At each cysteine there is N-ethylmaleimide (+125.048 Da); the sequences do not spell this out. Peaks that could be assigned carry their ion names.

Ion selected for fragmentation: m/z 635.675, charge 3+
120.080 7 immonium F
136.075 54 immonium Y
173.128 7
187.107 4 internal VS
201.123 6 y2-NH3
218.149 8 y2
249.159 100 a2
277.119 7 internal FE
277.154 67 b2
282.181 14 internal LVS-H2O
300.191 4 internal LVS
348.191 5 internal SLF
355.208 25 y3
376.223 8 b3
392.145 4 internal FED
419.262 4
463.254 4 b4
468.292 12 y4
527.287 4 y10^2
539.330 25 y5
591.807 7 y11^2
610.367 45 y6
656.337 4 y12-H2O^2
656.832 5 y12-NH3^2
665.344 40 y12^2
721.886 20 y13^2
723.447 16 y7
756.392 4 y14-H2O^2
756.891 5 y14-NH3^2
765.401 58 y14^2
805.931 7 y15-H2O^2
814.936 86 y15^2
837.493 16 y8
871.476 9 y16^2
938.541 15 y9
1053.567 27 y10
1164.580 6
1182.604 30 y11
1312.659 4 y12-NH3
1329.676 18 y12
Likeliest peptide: YLVSLFEDTNLAAIHAK
Match probability: 0.99
Could also be: none
Matched intensity: 98%; Cleavages seen: 15 of 16; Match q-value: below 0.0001; Measured neutral mass: 1904.003 Da

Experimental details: Species in the dataset: Yarrowia lipolytica and Rhodotorula toruloides. Conditions of this sample: strain: IFO0880; material: cells; method: label-free data-dependent acquisition, Orbitrap Fusion Lumos. The sample was digested using trypsin. Acquired with HCD fragmentation.